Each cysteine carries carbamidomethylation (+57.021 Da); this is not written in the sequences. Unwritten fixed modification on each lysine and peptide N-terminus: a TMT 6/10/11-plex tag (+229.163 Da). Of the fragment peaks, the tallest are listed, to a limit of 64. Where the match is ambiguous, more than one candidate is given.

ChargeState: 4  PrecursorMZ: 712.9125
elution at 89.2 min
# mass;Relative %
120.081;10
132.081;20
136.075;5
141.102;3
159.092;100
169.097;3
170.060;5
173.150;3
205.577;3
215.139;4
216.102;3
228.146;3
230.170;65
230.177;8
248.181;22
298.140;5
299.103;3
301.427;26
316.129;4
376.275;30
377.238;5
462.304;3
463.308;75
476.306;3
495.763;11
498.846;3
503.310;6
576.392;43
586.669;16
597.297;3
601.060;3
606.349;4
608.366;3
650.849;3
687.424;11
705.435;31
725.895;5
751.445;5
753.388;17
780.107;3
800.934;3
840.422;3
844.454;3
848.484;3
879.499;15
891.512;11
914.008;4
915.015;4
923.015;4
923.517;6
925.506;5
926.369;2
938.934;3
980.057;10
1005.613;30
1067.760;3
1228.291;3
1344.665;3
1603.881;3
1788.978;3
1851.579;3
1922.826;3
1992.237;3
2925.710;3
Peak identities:
376.275 → y1 +K
463.308 → y2 +S
576.392 → y3 +I
705.435 → y4 +E
891.512 → y5 +W
377.238 → b1 +F
476.306 → b2 +V
1005.613 → b5 +KGD
503.310 → b5 2+
879.499 → b12 2+
586.669 → b12 3+
923.015 → b13 2+ +S
687.424 → y4-H2O
608.366 → b7-NH3 2+
914.008 → b13-H2O 2+
141.102 → int. PA-CO
169.097 → int. PA
228.146 → int. AR
298.140 → int. PAE
316.129 → int. WE
120.081 → F immonium
159.092 → W immonium
230.170 → cleaved tag
923.517 → b13 2+ M+1
Suggested sequence: FVKGDARPAEIDSLWEISK
Conf.: 0.99
Modified residues: only the fixed ones
Precursor mass error: +3.7 ppm
Explained intensity: 69%
Source protein: NADH dehydrogenase [ubiquinone] flavoprotein 1, mitochondrial (Ndufv1, Q91YT0)
Position in protein: 399-417
Protein's organism: Mus musculus

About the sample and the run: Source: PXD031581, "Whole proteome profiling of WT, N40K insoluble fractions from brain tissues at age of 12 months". The sample analysed here came from Mus musculus. Experimental condition: run type: fraction series; material: hippocampus; time: 12 months of age; extract: RIPA-insoluble fraction (8 M urea, 2% SDS); tmt mix: wild type and N40K transgenic; fraction: 25. Proteolysis was carried out with trypsin. Note that the data were acquired on Q Exactive HF with HCD fragmentation.